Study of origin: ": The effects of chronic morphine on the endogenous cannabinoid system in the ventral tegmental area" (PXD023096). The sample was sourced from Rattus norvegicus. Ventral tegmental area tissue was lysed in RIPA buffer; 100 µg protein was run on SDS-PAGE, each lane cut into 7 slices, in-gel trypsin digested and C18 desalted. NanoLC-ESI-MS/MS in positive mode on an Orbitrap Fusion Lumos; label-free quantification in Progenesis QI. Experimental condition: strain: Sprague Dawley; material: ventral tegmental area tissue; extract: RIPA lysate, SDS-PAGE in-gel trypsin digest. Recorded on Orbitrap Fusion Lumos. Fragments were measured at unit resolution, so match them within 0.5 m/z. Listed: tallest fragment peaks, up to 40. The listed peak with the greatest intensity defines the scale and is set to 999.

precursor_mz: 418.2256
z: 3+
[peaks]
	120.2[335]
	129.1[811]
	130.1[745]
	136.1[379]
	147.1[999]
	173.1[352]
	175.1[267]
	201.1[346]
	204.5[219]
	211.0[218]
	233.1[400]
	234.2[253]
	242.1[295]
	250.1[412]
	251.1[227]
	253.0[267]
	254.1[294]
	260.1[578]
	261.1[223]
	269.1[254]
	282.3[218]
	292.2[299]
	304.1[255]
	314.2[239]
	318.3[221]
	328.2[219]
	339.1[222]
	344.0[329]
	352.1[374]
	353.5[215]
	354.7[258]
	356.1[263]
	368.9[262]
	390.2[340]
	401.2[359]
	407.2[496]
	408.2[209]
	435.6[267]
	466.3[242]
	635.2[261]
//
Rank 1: NM(ox)KLDDLFLK
Conf.: 99%
Molecular formula: C56H93N13O17S; Calculated mass: 1251.6533 Da; Mass error: +1.3 ppm; Intensity explained: 32%; Cleavages seen: 5 of 9; Source protein: Leucine-rich PPR motif-containing protein, mitochondrial (Lrpprc, Q5SGE0); Location: 1346-1355; Protein's organism: Rattus norvegicus; Neutral mass: 1251.655 Da
Fragment assignments:
147.1  y1 +K
260.1  y2 +L
407.2  y3 +F
635.2  y5 +DL
318.3  y5^2+
390.2  b3 +NM(ox)K
129.1  y1-H2O
242.1  y2-H2O
120.2  F immonium